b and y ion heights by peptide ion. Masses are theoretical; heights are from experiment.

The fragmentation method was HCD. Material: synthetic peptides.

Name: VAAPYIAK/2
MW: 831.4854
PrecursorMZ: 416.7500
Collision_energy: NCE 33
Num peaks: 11
147.113 17 y1
171.113 100 b2
218.150 30 y2
242.150 8 b3
296.179 33 y5^2
331.234 40 y3
331.697 2 y6^2
494.297 22 y4
591.350 85 y5
662.387 51 y6
733.424 45 y7

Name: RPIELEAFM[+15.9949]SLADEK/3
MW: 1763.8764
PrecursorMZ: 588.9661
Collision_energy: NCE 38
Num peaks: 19
147.113 26 y1
248.648 2 b4^2
276.155 50 y2
305.190 3 b5^2
367.245 12 b3
369.711 8 b6^2
391.182 29 y3
405.229 6 b7^2
462.219 45 y4
478.723 1 y8^2
496.288 60 b4
575.304 20 y5
609.372 42 b5
662.336 59 y6
738.414 100 b6
745.371 25 b13^2
809.452 74 b7
956.520 25 b8
1027.476 2 y9

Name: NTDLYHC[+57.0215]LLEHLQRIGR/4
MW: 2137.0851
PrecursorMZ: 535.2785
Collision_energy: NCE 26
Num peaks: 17
216.098 13 b2
331.125 2 b3
371.738 1 y6^2
440.267 7 y7^2
465.594 4 y11^3
504.789 9 y8^2
511.281 16 y12^3
561.331 11 y9^2
565.635 21 y13^3
603.330 23 y14^3
617.873 8 y10^2
636.325 3 b15^3
641.672 100 y15^3
675.355 29 y16^3
697.888 14 y11^2
766.417 7 y12^2
847.949 3 y13^2

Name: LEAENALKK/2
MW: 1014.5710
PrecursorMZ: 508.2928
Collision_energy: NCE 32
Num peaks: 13
147.113 25 y1
243.134 44 b2
275.208 21 y2
314.171 8 b3
387.229 8 y7^2
388.292 8 y3
451.751 36 y8^2
459.329 7 y4
573.372 15 y5
628.294 6 b6
702.414 15 y6
773.452 100 y7
902.494 46 y8

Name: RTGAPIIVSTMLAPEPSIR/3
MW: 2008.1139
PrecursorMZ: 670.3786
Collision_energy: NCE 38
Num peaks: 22
158.092 3 b3^2
175.119 33 y1
242.137 3 b5^2
349.695 3 y6^2
355.221 23 b7^2
386.215 8 b4
404.756 23 b8^2
448.272 3 b9^2
472.288 66 y4
596.352 67 b6
601.330 7 y5
698.383 100 y6
709.436 85 b7
769.420 51 y7
808.504 16 b8
882.504 29 y8
895.536 3 b9
996.584 13 b10
1013.545 8 y9
1114.593 5 y10
1127.624 14 b11
1201.625 7 y11

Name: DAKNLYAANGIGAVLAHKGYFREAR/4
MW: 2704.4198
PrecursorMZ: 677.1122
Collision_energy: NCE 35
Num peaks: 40
175.119 27 y1
187.071 3 b2
246.156 16 y2
315.166 4 b3
339.688 2 y5^2
375.199 1 y3
388.540 3 y9^3
388.701 3 b7^2
424.219 2 b8^2
429.209 6 b4
449.730 3 y7^2
449.914 3 y11^3
482.937 4 y12^3
506.616 2 y13^3
509.751 12 b10^2
513.778 4 y8^2
525.623 7 y14^3
542.293 11 b5
563.318 3 y15^3
582.307 14 y9^2
617.826 19 y10^2
630.323 3 b13^2
674.368 34 y11^2
676.694 5 b20^3
678.368 3 y5
705.357 11 b6
723.902 17 y12^2
759.420 12 y13^2
776.394 10 b7
787.931 100 y14^2
840.447 1 b17^2
844.473 9 y15^2
847.431 6 b8
872.984 12 y16^2
898.453 3 y7
930.005 7 y17^2
965.524 5 y18^2
1001.042 3 y19^2
1018.495 5 b10
1082.574 2 y20^2

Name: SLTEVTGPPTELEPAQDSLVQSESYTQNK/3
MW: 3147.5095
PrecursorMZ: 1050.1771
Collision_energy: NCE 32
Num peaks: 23
147.113 31 y1
201.123 35 b2
261.156 67 y2
302.171 6 b3
389.214 35 y3
431.214 33 b4
490.262 65 y4
530.282 27 b5
631.330 16 b6
653.325 33 y5
740.357 61 y6
869.400 35 y7
897.929 18 y16^2
956.432 100 y8
1084.491 82 y9
1183.559 78 y10
1225.631 22 b12
1231.090 18 y22^2
1296.643 24 y11
1354.674 37 b13
1383.675 20 y12
1498.702 31 y13
1794.850 20 y16

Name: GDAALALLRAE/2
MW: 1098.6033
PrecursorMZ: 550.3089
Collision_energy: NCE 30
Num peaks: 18
148.060 3 y1
173.056 5 b2
219.098 3 y2
244.093 47 b3
315.130 34 b4
375.199 18 y3
393.248 1 y7^2
428.214 12 b5
488.283 34 y4
499.251 9 b6
601.367 45 y5
612.335 4 b7
672.404 100 y6
785.488 50 y7
856.525 12 y8
881.520 5 b9
927.562 3 y9
952.557 1 b10

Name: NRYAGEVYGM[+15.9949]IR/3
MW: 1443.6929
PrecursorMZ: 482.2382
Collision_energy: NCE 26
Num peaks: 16
175.119 4 y1
271.151 1 b2
288.203 3 y2
328.165 28 y5^2
346.162 7 b6^2
377.699 3 y6^2
395.696 3 b7^2
434.215 3 b3
435.238 4 y3
492.260 55 y4
505.252 6 b4
562.273 11 b5
655.323 70 y5
691.316 100 b6
754.392 10 y6
790.384 40 b7

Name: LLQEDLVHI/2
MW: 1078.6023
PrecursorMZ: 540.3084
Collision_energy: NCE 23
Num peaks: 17
227.175 56 b2
269.161 22 y2
355.234 17 b3
368.229 12 y3
427.224 60 y7^2
474.761 7 b8^2
481.313 6 y4
483.766 27 y8^2
484.277 20 b4
596.340 17 y5
599.304 3 b5
712.388 2 b6
725.383 45 y6
811.456 2 b7
853.441 100 y7
948.515 1 b8
966.525 11 y8

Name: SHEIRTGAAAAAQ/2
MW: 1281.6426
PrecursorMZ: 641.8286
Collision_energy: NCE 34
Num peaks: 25
147.076 82 y1
218.114 48 y2
225.098 48 b2
289.151 5 y3
354.141 17 b3
360.188 2 y4
391.201 3 b7^2
426.720 17 b8^2
462.238 61 b9^2
467.225 3 b4
497.757 100 b10^2
533.275 57 b11^2
568.794 9 b12^2
598.313 2 y12^2
623.326 5 b5
724.374 1 b6
781.395 2 b7
816.432 6 y9
852.432 8 b8
923.469 18 b9
929.516 12 y10
994.506 31 b10
1058.559 23 y11
1065.544 35 b11
1136.581 29 b12

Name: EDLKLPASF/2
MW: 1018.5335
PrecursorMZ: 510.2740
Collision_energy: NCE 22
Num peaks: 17
166.086 100 y1
245.077 13 b2
253.118 89 y2
324.155 4 y3
358.161 4 b3
388.239 2 y7^2
421.208 40 y4
427.735 6 b8^2
486.256 4 b4
534.292 21 y5
599.340 13 b5
662.387 19 y6
696.393 2 b6
767.430 31 b7
775.471 19 y7
854.462 33 b8
890.498 4 y8

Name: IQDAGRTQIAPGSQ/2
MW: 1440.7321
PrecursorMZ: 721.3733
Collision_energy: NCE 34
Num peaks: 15
147.076 24 y1
234.108 29 y2
242.150 8 b2
291.130 9 y3
357.177 4 b3
388.183 100 y4
435.725 1 b8^2
459.220 15 y5
641.337 4 b6
742.384 3 b7
870.443 7 b8
983.527 12 b9
1054.564 21 b10
1085.570 1 y11
1200.597 4 y12